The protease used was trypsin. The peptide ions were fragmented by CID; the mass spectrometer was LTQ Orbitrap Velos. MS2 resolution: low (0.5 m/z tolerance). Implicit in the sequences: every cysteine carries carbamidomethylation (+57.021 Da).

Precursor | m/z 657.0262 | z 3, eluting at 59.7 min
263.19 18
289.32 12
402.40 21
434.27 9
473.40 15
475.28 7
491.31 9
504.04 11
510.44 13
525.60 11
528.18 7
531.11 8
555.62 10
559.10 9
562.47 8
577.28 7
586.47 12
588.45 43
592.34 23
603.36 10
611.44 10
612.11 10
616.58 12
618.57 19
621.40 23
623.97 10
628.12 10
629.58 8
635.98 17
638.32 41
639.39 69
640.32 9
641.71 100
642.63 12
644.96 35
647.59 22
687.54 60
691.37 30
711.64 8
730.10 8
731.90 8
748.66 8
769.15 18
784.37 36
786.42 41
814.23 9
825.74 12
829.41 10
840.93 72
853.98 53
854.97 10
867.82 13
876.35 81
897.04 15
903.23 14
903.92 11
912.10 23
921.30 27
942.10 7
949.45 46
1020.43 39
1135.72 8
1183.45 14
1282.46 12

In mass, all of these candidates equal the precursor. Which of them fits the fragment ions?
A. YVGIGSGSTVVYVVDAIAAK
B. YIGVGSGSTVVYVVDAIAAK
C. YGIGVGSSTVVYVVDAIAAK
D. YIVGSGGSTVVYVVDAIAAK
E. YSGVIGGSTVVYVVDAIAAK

A.

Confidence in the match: 99%
Explained peaks:
b(2)	263.19
y(3)	289.32
y(4)	402.40
y(5)	473.40
y(9)^2	475.28
b(6)	577.28
y(6)	588.45
b(12)^2	592.34
b(13)^2	641.71
y(7)	687.54
b(14)^2	691.37
y(16)^2	769.15
b(16)^2	784.37
y(8)	786.42
y(17)^2	825.74
b(17)^2	840.93
y(18)^2	853.98
b(18)^2	876.35
y(19)^2	903.92
b(19)^2	912.10
b(10)	921.30
y(9)	949.45
b(11)	1020.43
b(12)	1183.45